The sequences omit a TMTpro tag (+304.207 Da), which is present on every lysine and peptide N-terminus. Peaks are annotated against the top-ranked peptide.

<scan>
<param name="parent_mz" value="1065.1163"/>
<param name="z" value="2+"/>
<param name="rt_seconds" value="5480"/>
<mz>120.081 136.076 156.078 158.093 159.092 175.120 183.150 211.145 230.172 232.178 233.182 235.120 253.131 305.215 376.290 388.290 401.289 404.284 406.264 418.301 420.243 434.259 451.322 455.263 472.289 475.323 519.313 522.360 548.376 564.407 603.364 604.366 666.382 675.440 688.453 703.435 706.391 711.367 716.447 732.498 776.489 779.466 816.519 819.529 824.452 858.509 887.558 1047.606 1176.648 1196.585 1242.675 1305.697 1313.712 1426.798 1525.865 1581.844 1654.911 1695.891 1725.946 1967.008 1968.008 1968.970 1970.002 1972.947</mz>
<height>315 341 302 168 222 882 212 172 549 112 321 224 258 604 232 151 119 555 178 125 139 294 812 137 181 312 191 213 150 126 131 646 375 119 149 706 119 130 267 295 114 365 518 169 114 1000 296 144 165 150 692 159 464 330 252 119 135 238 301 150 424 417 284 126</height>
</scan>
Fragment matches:
158.093  y1-NH3
175.120  y1
305.215  intact tag
376.290  a1
401.289  y3
404.284  b1
475.323  b2
604.366  b3
675.440  a4
703.435  b4
816.519  b5
858.509  y8
887.558  b6
1242.675  y12
1313.712  y13
1426.798  y14
1525.865  y15
1654.911  y16
1725.946  y17
Peptide matches:
* VAEVIAPTADGTAVELIR, probability 99%
Mass error: +5.5 ppm
Intensity explained: 45%
Backbone bonds with an ion: 9 of 17
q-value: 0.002
Species: Mus musculus

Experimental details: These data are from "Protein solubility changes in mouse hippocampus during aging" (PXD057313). The sample under study is from Mus musculus. Recorded for this sample: run type: fraction series; material: hippocampus; fraction: 40. The protease here was trypsin. Instrument: Orbitrap Exploris 480; fragmentation: HCD.